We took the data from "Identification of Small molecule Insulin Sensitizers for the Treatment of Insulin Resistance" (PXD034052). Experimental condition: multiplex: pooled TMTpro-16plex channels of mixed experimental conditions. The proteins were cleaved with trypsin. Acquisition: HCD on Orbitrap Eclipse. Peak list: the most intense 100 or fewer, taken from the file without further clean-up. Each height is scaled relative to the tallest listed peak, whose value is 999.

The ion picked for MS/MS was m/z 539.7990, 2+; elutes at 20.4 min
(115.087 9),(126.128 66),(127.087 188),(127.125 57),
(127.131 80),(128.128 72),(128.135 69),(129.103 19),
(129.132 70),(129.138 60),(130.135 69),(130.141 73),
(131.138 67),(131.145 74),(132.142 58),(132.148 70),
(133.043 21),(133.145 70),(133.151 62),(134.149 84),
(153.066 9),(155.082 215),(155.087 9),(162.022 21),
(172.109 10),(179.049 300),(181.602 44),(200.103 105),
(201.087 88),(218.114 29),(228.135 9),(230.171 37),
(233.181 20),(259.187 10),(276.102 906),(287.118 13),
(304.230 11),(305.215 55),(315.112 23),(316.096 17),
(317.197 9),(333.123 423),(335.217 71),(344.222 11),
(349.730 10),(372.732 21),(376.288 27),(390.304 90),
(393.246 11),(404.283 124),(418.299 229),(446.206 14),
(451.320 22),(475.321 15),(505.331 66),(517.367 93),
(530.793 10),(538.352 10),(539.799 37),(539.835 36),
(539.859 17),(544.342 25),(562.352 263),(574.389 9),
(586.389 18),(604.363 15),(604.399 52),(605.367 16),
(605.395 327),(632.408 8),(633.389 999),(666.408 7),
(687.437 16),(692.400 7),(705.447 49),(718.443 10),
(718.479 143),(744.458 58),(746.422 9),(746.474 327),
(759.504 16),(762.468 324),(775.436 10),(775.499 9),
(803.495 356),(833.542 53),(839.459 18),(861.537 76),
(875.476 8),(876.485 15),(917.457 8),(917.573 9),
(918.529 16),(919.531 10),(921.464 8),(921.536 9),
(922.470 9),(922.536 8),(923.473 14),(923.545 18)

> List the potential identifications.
{"(tmtpro)-ISGAIGPC(cam)": "99%"}

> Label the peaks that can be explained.
* 126.13 = reporter
* 127.09 = GP-CO internal
* 127.13 = reporter
* 127.13 = reporter
* 128.13 = reporter
* 128.14 = reporter
* 129.13 = reporter
* 129.14 = reporter
* 130.14 = reporter
* 130.14 = reporter
* 131.14 = reporter
* 131.15 = reporter
* 132.14 = reporter
* 132.15 = reporter
* 133.04 = immonium C(cam)
* 133.15 = reporter
* 133.15 = reporter
* 134.15 = reporter
* 155.08 = GP internal
* 179.05 = y1
* 276.10 = y2
* 305.22 = cleaved tag
* 315.11 = y3-H2O
* 333.12 = y3
* 390.30 = a1
* 418.30 = b1
* 446.21 = y4
* 505.33 = b2
* 530.79 = prec-H2O++
* 539.80 = prec++
* 544.34 = b3-H2O
* 562.35 = b3
* 605.40 = a4
* 633.39 = b4
* 718.48 = a5
* 746.47 = b5
* 775.50 = a6
* 803.50 = b6